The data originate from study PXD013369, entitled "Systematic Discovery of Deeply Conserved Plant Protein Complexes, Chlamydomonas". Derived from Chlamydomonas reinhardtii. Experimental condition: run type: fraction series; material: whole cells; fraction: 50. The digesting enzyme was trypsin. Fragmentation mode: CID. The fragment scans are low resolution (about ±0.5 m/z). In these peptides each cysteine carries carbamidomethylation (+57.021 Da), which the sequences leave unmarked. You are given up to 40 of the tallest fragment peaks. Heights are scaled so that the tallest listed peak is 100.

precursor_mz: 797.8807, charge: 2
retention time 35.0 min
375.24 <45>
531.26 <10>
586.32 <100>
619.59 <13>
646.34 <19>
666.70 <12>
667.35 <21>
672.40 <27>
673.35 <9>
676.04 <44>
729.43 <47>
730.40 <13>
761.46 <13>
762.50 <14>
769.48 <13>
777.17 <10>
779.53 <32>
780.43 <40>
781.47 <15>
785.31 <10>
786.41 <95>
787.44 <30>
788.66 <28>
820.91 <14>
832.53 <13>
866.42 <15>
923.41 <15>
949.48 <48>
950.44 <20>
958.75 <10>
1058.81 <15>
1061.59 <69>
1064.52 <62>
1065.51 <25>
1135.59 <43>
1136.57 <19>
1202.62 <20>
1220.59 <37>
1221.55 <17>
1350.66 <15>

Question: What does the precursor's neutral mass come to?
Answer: Multiplying (m/z − 1.00728) by 2 gives a neutral mass of 1593.747 Da.

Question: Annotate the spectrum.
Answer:
375.24  y3
672.40  y6
729.43  y7
786.41  y8
949.48  y9
1064.52  y10
1135.59  y11
1350.66  y13
676.04  y13 2+
531.26  b5
646.34  b6
866.42  b8
923.41  b9
1220.59  b12
769.48  y8-NH3
1202.62  b12-H2O
673.35  y6 13C
730.40  y7 13C
787.44  y8 13C
950.44  y9 13C
1065.51  y10 13C
1136.57  y11 13C
1221.55  b12 13C

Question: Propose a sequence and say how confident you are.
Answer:
1. MLSQADYGGPTVAER (99%)